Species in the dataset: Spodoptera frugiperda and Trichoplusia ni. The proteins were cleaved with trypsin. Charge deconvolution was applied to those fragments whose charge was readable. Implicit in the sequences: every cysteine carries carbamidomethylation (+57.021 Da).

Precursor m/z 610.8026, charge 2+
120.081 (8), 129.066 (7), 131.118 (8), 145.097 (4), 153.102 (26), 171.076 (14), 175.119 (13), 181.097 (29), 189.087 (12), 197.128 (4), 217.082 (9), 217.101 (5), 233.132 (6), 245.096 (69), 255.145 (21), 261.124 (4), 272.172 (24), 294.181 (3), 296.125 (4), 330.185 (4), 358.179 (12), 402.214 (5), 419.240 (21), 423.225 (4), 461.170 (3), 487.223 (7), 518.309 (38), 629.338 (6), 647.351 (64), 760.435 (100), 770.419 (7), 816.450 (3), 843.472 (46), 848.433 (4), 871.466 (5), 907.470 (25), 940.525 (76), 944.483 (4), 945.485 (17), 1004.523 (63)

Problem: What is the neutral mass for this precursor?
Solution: 1219.591 Da [(m/z − 1.00728) × 2].

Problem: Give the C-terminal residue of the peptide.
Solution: Arginine [R].

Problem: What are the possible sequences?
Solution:
* TDPM(ox)IEVFPR, probability 99%

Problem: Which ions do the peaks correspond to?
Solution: F immonium (120.081), y1 (175.119), a2 (189.087), b2 (217.082), int PM(ox)-CO (217.101), int M(ox)I-CO (233.132), int PM(ox) (245.096), y2-NH3 (255.145), int M(ox)I (261.124), y2 (272.172), b3-H2O (296.125), int PM(ox)I (358.179), y3-NH3 (402.214), y3 (419.240), b4 (461.170), int PM(ox)IE (487.223), y4 (518.309), y5-H2O (629.338), y5 (647.351), y6 (760.435), y7-CH4SO (843.472), y7 (907.470), y8-CH4SO (940.525), y8 (1004.523)

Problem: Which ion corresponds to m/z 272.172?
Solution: m/z 272.172, ion y2, the last 2 residues (PR), charge 1+.

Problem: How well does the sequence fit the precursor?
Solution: m/z calculated: 610.8026. Resulting error: -0.1 ppm.

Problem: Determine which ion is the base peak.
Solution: What appears at m/z 760.435 is y6, namely the last 6 residues (IEVFPR), charge 1+.